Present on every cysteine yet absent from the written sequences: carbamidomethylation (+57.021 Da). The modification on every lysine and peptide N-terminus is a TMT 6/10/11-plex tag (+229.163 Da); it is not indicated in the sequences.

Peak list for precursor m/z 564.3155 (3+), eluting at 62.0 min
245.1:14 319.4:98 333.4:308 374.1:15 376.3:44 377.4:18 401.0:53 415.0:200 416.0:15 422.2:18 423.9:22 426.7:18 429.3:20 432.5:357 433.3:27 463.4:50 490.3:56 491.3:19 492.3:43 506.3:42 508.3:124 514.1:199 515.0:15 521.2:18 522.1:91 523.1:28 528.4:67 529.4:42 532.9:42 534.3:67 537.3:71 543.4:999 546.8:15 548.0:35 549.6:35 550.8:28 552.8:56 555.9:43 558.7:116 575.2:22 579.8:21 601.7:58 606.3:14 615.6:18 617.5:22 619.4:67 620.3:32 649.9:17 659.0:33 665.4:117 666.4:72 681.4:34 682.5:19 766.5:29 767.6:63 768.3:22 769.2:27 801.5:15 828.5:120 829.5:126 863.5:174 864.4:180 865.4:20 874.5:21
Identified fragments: 376.3 y1 | 490.3 y2 | 619.4 y3 | 766.5 y4 | 863.5 y5 | 432.5 y5^2+ | 514.1 y6^2+ | 528.4 b3 | 665.4 b4 | 333.4 b4^2+ | 828.5 b5 | 415.0 b5^2+ | 463.4 b6^2+ | 491.3 y2 isotope | 620.3 y3 isotope
Potential peptides:
- AQVHYPFENK, high
Molecular formula: C73[13C]8H121N17[15N]2O20; Monoisotopic mass: 1689.9244 Da; Error: +0.1 ppm; Bond coverage: 7 of 9; Protein: Isoleucine--tRNA ligase, cytoplasmic (IARS1, P41252); Taxon: Homo sapiens; Termini: one end was not made by the enzyme; Order not shown by the fragments: A1-V3

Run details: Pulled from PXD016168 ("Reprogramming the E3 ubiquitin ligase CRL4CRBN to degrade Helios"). Biological source: Homo sapiens. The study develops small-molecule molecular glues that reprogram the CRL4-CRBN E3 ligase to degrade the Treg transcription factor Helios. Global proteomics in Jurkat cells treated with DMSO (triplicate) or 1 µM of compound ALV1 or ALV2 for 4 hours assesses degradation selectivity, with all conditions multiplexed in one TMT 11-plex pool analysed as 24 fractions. Recorded for this sample: run type: fraction series; strain: Jurkat; material: cells; health: T-cell acute lymphoblastic leukemia cell line; time: 4 hours; tmt channels: vehicle (DMSO) x3, ALV1 1 µM, ALV2 1 µM; fraction: 7. The proteins had been digested by trypsin. Mass spectrometer Orbitrap Fusion Lumos, fragmentation CID. Fragment masses are of low resolution, good to about 0.5 m/z.